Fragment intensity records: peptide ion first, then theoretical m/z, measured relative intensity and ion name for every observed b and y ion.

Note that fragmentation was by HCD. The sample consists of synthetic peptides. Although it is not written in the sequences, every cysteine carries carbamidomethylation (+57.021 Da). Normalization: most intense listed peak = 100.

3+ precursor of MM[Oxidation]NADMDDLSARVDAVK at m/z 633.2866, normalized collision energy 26
147.113 7 y_1+
279.083 19 b_2+
317.218 5 y_3+
393.126 5 b_3+
423.246 1 y_8++
464.163 5 b_4+
479.788 9 y_9++
537.301 6 y_10++
579.190 1 b_5+
594.815 6 y_11++
660.335 13 y_12++
717.848 29 y_13++
753.367 24 y_14++
791.321 3 b_14++
810.388 100 y_15++
826.839 1 b_15++
845.484 3 y_8+
883.906 16 y_16++
1073.595 1 y_10+

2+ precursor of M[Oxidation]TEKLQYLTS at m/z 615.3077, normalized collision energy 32
106.050 8 y_1+
207.098 100 y_2+
249.090 22 b_2+
374.189 11 b_6++
378.133 9 b_3+
455.721 22 b_7++
483.245 4 y_4+
506.228 9 b_4+
562.786 12 b_9++
619.312 17 b_5+
747.371 56 b_6+
852.483 4 y_7+
910.434 81 b_7+
981.525 5 y_8+
1023.518 24 b_8+

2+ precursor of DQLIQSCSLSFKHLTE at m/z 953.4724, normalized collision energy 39
148.060 5 y_1+
244.093 100 b_2+
249.108 1 y_2+
357.177 28 b_3+
470.261 2 b_4+
499.251 6 y_4+
627.346 4 y_5+
685.352 1 b_6+
774.414 2 y_6+
861.446 2 y_7+
1221.593 1 y_10+

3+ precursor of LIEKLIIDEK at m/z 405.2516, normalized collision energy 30
147.113 35 y_1+
227.175 34 b_2+
252.637 2 y_4++
276.155 100 y_2+
299.202 1 b_5++
309.179 2 y_5++
356.218 5 b_3+
391.182 66 y_3+
429.768 20 y_7++
484.313 33 b_4+
494.290 15 y_8++
504.266 84 y_4+
550.832 21 y_9++
597.397 27 b_5+
617.350 67 y_5+
710.481 8 b_6+
730.435 72 y_6+
858.529 27 y_7+
987.572 11 y_8+

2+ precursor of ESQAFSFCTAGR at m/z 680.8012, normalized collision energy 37
175.119 15 y_1+
217.082 1 b_2+
232.140 9 y_2+
303.178 11 y_3+
345.140 9 b_3+
404.225 16 y_4+
416.178 6 b_4+
564.256 29 y_5+
711.324 35 y_6+
798.356 100 y_7+
945.425 79 y_8+
1016.462 55 y_9+
1144.520 4 y_10+

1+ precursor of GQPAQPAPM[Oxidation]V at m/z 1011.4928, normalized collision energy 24
186.087 1 b_2+
354.177 2 b_4+
362.174 27 y_3+
433.212 1 y_4+
482.236 10 b_5+
530.264 100 y_5+
579.289 3 b_6+
650.326 44 b_7+
658.323 11 y_6+
747.378 1 b_8+
826.413 64 y_8+
894.414 3 b_9+

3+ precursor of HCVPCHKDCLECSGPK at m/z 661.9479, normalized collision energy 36
147.113 8 y_1+
244.166 37 y_2+
298.097 100 b_2+
301.187 35 y_3+
388.219 32 y_4+
397.165 56 b_3+
460.205 10 b_7++
548.250 26 y_5+
597.268 13 y_10++
654.249 30 b_5+
665.798 33 y_11++
677.292 11 y_6+
745.813 15 y_12++
794.339 73 y_13++
843.873 14 y_14++
870.839 8 b_14++
923.889 11 y_15++
950.407 38 y_8+
1065.434 69 y_9+
1193.529 26 y_10+
1330.588 12 y_11+

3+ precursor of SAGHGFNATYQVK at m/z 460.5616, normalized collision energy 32
147.113 23 y_1+
159.076 16 b_2+
246.181 45 y_2+
269.155 2 y_4++
319.679 3 y_5++
336.148 6 b_7++
353.157 9 b_4+
371.667 7 b_8++
374.240 23 y_3+
410.178 13 b_5+
537.303 100 y_4+
557.247 22 b_6+
582.793 3 y_10++
611.304 4 y_11++
638.351 69 y_5+
671.290 43 b_7+
709.388 19 y_6+
742.327 23 b_8+
823.431 3 y_7+
1027.521 9 y_9+

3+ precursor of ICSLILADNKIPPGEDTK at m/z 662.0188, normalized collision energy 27
147.113 18 y_1+
248.160 8 y_2+
274.122 25 b_2+
361.154 9 b_3+
372.182 16 y_7++
474.238 8 b_4+
564.808 3 b_10++
587.322 11 b_5+
642.825 8 y_12++
646.304 15 y_6+
699.367 10 y_13++
743.357 100 y_7+
755.909 11 y_14++
812.451 9 y_15++
855.967 59 y_16++
935.983 30 y_17++
1128.608 11 b_10+

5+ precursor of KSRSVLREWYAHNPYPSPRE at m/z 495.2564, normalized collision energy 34
148.060 55 y_1+
216.134 4 b_2+
293.153 8 y_5++
304.162 1 y_2+
401.214 14 y_3+
414.264 1 b_7++
423.211 1 y_7++
435.907 1 b_10+++
459.267 7 b_4+
459.586 1 b_11+++
478.785 1 b_8++
488.246 8 y_4+
505.272 30 b_12+++
543.287 49 b_13+++
571.825 4 b_9++
575.638 5 b_14+++
585.299 100 y_5+
653.357 5 b_10++
688.875 29 b_11++
748.362 3 y_6+
757.405 11 b_12++
814.426 4 b_13++
845.415 4 y_7+

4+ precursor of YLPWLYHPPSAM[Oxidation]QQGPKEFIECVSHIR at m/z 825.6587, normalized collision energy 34
175.119 63 y_1+
277.155 39 b_2+
288.203 18 y_2+
386.200 10 y_6++
425.262 20 y_3+
512.294 55 y_4+
560.287 41 b_4+
611.362 25 y_5+
673.371 12 b_5+
771.393 59 y_6+
776.381 80 y_20+++
786.404 21 y_13++
850.433 20 y_14++
900.436 73 y_7+
914.116 26 y_23+++
914.462 27 y_15++
973.493 15 b_7+
976.142 12 y_24+++
1013.520 25 y_8+
1115.541 16 y_19++
1160.588 25 y_9+
1164.067 100 y_20++
1200.596 16 b_20++
1289.631 17 y_10+